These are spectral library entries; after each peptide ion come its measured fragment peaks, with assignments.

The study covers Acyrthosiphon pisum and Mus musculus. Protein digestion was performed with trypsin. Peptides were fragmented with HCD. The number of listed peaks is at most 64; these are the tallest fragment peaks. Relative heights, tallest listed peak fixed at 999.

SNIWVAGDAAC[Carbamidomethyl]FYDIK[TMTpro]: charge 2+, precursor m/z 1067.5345
120.081	27	immonium F
141.102	33	?
157.061	37	?
159.092	275	immonium W
174.087	36	a2
185.056	61	b2-NH3
202.082	999	b2
228.134	38	internal NI
230.170	90	?
241.134	30	?
244.093	42	internal AGD
256.129	29	?
258.160	135	internal WV-CO
270.145	35	?
272.176	44	internal IW-CO
286.155	111	internal WV
287.171	81	a3
297.156	30	b3-H2O
300.171	117	internal IW
301.151	30	?
305.214	64	whole tag
308.106	28	internal C[Carbamidomethyl]F
315.132	42	internal AGDA
315.166	637	b3
341.182	26	?
357.192	32	internal WVA
369.213	35	?
386.167	45	?
386.203	38	?
388.288	47	?
399.239	31	internal IWV
414.235	26	?
451.320	644	y1
456.224	87	?
473.251	82	a4
484.218	43	b4-NH3
501.246	304	b4
555.293	39	?
564.404	511	y2
572.282	26	?
572.319	38	a5
583.285	41	b5-NH3
586.196	52	internal C[Carbamidomethyl]FYD
600.314	143	b5
626.329	31	?
654.323	28	b6-NH3
671.353	55	b6
679.431	357	y3
842.494	298	y4
989.563	193	y5
1149.594	183	y6
1150.597	197	y6 M+1
1220.630	122	y7
1221.634	142	y7 M+1
1291.669	84	y8
1292.672	108	y8 M+1
1406.694	32	y9
1407.698	56	?
1463.716	91	y10
1464.719	185	?
1534.753	112	y11
1535.756	233	?
1633.823	26	y12
1634.823	65	?
Posterior probability: 99%

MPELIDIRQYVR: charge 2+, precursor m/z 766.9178
110.071	71	?
112.087	42	immonium R-NH3
116.071	38	?
120.081	65	?
136.076	55	immonium Y
158.092	45	y1-NH3
175.119	558	y1
181.097	60	?
199.108	113	internal PE-CO
201.106	99	a2
227.103	314	internal PE
229.101	109	b2
274.188	36	y2
340.133	61	b3-H2O
340.187	253	internal PEL
358.143	375	b3
417.751	999	y6++
437.251	51	y3
443.233	86	a4
453.271	48	internal PELI
471.227	144	b4
475.265	64	y7++
531.807	38	y8++
556.317	36	a5
565.310	147	y4
568.298	87	internal PELID
584.310	35	b5
588.349	321	y9++
632.389	60	?
652.870	90	y10++
660.383	61	?
678.394	81	?
692.883	107	y11-NH3++
699.339	150	b6
701.396	461	y11++
704.384	138	y5-NH3
749.399	34	?
757.911	231	p-H2O++
774.462	70	?
792.474	51	?
817.468	299	y6-NH3
834.495	308	y6
889.489	67	?
907.500	61	?
932.495	498	y7-NH3
949.522	103	y7
968.523	48	b8
1002.574	58	?
1020.585	44	?
1045.580	377	y8-NH3
1062.606	63	y8
1115.660	44	?
1158.664	292	y9-NH3
1175.690	41	y9
1231.652	60	a10
1244.702	71	?
1259.646	82	b10
1269.697	37	?
1287.707	243	y10-NH3
1304.732	43	y10
1330.720	200	a11
1358.715	124	b11
1376.727	64	?
1384.759	120	y11-NH3
Posterior probability: 99%

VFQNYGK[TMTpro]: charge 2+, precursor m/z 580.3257
110.071	573	?
112.087	61	?
115.087	61	?
120.081	816	immonium F
136.076	328	immonium Y
158.092	64	?
165.102	73	?
173.092	575	?
175.119	376	?
178.053	218	?
181.061	93	?
198.087	63	?
199.108	80	?
200.139	63	?
210.025	95	?
219.149	314	a2
225.098	66	?
226.082	96	?
227.103	58	?
230.170	164	?
243.109	116	?
244.129	684	?
247.144	134	b2
272.124	87	?
276.134	163	?
284.124	87	?
305.214	176	whole tag
344.124	74	?
375.203	61	b3
376.220	104	?
388.288	121	?
390.177	51	internal FQN
425.262	81	?
439.738	59	?
448.252	94	?
451.320	419	y1
493.293	80	?
508.341	946	y2
523.281	52	?
526.310	54	?
562.371	82	?
563.355	232	?
568.320	251	?
595.331	159	?
606.378	75	?
619.410	254	?
632.841	169	?
671.405	418	y3
672.362	65	?
672.855	87	?
681.367	999	?
705.854	57	?
739.411	58	?
766.408	87	?
768.420	110	y4-NH3
785.448	337	y4
806.415	55	?
849.437	65	?
867.457	65	?
879.454	55	?
896.479	120	y5-NH3
918.497	71	?
962.516	67	?
1159.621	56	?
Posterior probability: 98%